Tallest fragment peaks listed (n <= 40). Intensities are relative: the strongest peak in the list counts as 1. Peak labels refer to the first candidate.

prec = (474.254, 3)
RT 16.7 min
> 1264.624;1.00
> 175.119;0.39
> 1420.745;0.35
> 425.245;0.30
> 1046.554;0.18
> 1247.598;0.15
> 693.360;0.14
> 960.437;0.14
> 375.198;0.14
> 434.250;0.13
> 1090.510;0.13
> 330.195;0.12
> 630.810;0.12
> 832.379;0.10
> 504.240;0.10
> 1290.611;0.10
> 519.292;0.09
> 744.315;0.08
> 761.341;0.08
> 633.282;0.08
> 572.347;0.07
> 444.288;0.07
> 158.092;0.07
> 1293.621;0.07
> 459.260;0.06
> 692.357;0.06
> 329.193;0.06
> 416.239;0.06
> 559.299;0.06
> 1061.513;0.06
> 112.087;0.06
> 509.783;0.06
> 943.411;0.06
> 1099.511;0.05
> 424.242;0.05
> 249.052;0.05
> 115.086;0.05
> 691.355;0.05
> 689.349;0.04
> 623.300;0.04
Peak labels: {"175.119": "y1+ +R", "375.198": "y3+ +AE", "504.240": "y4+ +E", "633.282": "y5+ +E", "761.341": "y6+ +Q", "832.379": "y7+ +A", "960.437": "y8+ +Q", "459.260": "b5++", "1046.554": "b6+ +E", "559.299": "b7++ +A", "158.092": "y1-NH3+", "744.315": "y6-NH3+", "943.411": "y8-NH3+", "572.347": "b2-NH3+", "1420.745": "parent+", "112.087": "Imm-R-NH3"}
Shortlist:
- (+304.21)-RQAQEEAER (secure, 99%)
Elemental formula: C51[13C]7H98N18[15N]2O21
Explained intensity: 40%
Backbone bonds with an ion: 8 of 8
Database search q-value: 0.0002
Precursor neutral mass: 1419.740 Da

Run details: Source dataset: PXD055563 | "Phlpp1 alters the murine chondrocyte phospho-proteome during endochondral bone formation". The sample was taken from Mus musculus. The sample: material: chondrocytes; extract: phosphopeptide enriched (Fe-NTA); fraction: 08. Digest: trypsin. Instrument = Orbitrap Fusion Lumos.